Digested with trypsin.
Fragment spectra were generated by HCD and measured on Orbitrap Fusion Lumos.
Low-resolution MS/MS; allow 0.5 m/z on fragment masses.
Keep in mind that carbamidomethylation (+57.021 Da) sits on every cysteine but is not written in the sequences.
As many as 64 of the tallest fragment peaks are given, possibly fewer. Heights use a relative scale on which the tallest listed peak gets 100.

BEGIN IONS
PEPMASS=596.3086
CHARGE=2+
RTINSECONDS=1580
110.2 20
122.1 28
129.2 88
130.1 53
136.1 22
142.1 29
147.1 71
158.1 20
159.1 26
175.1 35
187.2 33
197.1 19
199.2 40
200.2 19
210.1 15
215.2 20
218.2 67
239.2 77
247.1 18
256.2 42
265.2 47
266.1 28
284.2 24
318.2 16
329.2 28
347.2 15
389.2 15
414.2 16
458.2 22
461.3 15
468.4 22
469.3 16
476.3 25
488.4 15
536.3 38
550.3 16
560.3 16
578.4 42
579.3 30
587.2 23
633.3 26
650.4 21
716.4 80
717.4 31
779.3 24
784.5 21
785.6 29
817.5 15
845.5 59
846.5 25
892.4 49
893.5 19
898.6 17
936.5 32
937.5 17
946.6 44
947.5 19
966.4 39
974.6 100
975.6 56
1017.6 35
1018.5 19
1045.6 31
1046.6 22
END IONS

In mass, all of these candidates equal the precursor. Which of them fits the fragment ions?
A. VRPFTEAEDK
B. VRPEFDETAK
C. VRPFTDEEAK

Answer: C

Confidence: very strong, 99%
Fragment assignments: b(8) (974.6); y(1)-H2O (129.2); b(6) (716.4); b(2)-NH3 (239.2); y(1) (147.1); y(2) (218.2); b(7) (845.5); b(8) isotope (975.6); b(2) (256.2); y(8) (936.5); b(9) (1045.6); b(6) isotope (717.4); y(4) (476.3); b(7) isotope (846.5); b(9) isotope (1046.6); y(8) isotope (937.5); y(3) (347.2); a(7) (817.5)